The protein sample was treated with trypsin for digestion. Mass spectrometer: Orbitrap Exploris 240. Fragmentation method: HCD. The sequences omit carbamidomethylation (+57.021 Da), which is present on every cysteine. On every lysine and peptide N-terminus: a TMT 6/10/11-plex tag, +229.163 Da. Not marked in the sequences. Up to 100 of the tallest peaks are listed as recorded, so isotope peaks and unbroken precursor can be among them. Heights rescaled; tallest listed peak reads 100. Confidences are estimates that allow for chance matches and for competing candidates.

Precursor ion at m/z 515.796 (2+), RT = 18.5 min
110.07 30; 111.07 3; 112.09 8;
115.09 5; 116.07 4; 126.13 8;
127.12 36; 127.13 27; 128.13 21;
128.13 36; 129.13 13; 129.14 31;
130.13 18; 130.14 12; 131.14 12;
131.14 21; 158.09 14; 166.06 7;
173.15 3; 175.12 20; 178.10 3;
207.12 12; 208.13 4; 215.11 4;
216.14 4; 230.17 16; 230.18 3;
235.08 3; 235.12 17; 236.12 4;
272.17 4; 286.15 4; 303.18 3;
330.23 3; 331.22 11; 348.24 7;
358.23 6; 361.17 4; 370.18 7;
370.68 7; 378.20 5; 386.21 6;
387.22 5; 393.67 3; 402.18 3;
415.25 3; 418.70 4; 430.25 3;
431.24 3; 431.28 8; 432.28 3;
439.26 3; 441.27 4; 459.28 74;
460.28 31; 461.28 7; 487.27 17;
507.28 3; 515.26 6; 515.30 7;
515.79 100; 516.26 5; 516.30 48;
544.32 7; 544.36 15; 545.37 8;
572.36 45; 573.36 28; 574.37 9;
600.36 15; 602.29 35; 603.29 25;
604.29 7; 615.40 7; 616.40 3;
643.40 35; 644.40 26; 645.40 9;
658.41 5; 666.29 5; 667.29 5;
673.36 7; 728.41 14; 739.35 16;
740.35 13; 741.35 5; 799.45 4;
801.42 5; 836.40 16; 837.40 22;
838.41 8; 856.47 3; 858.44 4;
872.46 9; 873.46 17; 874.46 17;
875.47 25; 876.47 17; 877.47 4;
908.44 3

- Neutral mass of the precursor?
  From (m/z − 1.00728) × 2 we get 1029.577 Da.

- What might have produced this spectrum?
  QELQAGR (0.99)

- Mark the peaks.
  112.09 → immonium R-NH3
126.13 → reporter ion
127.12 → reporter ion
127.13 → reporter ion
128.13 → reporter ion
128.13 → reporter ion
129.13 → reporter ion
129.14 → reporter ion
130.13 → reporter ion
130.14 → reporter ion
131.14 → reporter ion
131.14 → reporter ion
158.09 → y1-NH3
175.12 → y1
215.11 → y2-NH3
230.17 → tag ion
286.15 → y3-NH3
303.18 → y3
330.23 → a1
358.23 → b1
431.24 → y4
459.28 → a2
460.28 → a2 isotope
461.28 → a2 2nd isotope
487.27 → b2
507.28 → precursor-NH3^2
515.79 → precursor^2
516.30 → precursor^2 isotope
544.32 → y5
572.36 → a3
573.36 → a3 isotope
574.37 → a3 2nd isotope
600.36 → b3
673.36 → y6
728.41 → b4
799.45 → b5
856.47 → b6

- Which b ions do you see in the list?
  b1, b2, b3, b4, b5 and b6.

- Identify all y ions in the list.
  y1, y3, y4, y5 and y6.

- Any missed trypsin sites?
  None were missed.